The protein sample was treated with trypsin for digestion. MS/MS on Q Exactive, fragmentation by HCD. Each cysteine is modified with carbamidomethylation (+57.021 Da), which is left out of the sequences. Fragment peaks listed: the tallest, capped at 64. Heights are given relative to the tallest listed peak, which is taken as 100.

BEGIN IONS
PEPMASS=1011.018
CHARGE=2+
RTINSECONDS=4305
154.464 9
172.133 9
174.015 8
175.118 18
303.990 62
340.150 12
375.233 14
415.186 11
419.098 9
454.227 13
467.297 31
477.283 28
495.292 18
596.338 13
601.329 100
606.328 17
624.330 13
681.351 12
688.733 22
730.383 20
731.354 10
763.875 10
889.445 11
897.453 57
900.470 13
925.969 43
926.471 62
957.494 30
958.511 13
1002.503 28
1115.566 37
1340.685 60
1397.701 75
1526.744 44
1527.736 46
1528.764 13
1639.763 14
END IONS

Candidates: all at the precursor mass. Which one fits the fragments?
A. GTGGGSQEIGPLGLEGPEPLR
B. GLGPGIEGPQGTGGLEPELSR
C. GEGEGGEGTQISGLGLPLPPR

B, sequence GLGPGIEGPQGTGGLEPELSR.

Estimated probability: 99%
Peak labels:
y(1) +R: 175.118
y(3) +LS: 375.233
y(5) +PE: 601.329
y(6) +E: 730.383
y(8) +GL: 900.470
y(9) +G: 957.494
y(11) +GT: 1115.566
y(13) +PQ: 1340.685
y(14) +G: 1397.701
y(15) +E: 1526.744
y(15) 2+: 763.875
y(18) 2+ +PGI: 897.453
y(19) 2+ +G: 925.969
b(6): 495.292
b(7) +E: 624.330
b(8) +G: 681.351
b(6)-H2O: 477.283
b(7)-H2O: 606.328
b(10)-NH3: 889.445
a(6): 467.297
a(7): 596.338
parent-NH3 2+: 1002.503
int PGIEG: 454.227
y(19) 2+ iso1: 926.471
y(15) iso1: 1527.736